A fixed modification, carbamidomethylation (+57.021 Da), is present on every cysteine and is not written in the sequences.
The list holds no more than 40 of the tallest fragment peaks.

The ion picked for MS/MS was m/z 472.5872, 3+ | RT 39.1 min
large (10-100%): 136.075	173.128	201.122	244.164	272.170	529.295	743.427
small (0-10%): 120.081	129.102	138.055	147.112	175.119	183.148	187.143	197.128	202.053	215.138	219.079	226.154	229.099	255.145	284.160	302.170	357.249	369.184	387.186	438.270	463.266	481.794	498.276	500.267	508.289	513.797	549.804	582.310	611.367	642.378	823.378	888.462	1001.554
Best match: AM[Oxidation]VPLNYLVHSR
Conf.: highly likely, 90%
Elemental formula: C63H102N18O17S
Calculated monoisotopic mass: 1414.7391 Da
Explained intensity: 11%
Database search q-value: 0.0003
Protein: N-alpha-acetyltransferase 20 (natb-1, Q965S3)
Protein's organism: Caenorhabditis elegans
Measured neutral mass: 1414.740 Da
Residues whose order the peaks leave open: A1-M2, N6-Y7, V9-S11
Peaks accounted for: {"136.075": "imm Y", "175.119": "y1", "219.079": "b2", "498.276": "y4", "549.804": "y9^2", "611.367": "y5", "888.462": "y7", "1001.554": "y8"}

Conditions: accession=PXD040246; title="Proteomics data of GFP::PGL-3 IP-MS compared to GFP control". Organism(s): Caenorhabditis elegans. The sample: material: embryos; treatment: heat stress (26 °C); extract: GFP-Trap immunoprecipitation. Proteins were proteolysed with trypsin. Acquisition: HCD on Orbitrap Exploris 480.